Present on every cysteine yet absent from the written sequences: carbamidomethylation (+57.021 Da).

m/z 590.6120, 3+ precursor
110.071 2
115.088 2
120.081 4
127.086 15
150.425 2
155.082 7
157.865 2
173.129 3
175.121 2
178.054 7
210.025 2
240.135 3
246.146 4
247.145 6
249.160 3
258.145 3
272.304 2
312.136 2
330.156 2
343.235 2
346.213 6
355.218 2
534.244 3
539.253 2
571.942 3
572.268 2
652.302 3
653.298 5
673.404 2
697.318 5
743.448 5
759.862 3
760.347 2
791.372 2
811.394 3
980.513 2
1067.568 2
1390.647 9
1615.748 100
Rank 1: GPPQSPVFEGVYNNSR with a sodium ion in place of a proton (+21.982 Da) (unlocalised)
Conf.: 40%
Lower-ranked matches: none found
Precursor neutral mass: 1768.814 Da
Assignments: y1 (175.121); y5 (653.298); y11^2+ (652.302); y12 (1390.647); y13^2+ (759.862); y14 (1615.748); y14^3+ (539.253); b2 (155.082); y7-18 (791.372); a2 (127.086); int VF (247.145); Imm-F (120.081)

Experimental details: The sample was sourced from Homo sapiens. Conditions of this sample: strain: HEK293T; material: cell lysate immunoprecipitate; genotype: overexpression of tagged ZMYND8, ubiquitin and SPOP. Proteins were digested with trypsin. MS instrument: LTQ Orbitrap Elite. Where isotope peaks gave a fragment's charge, it was converted to its singly charged m/z.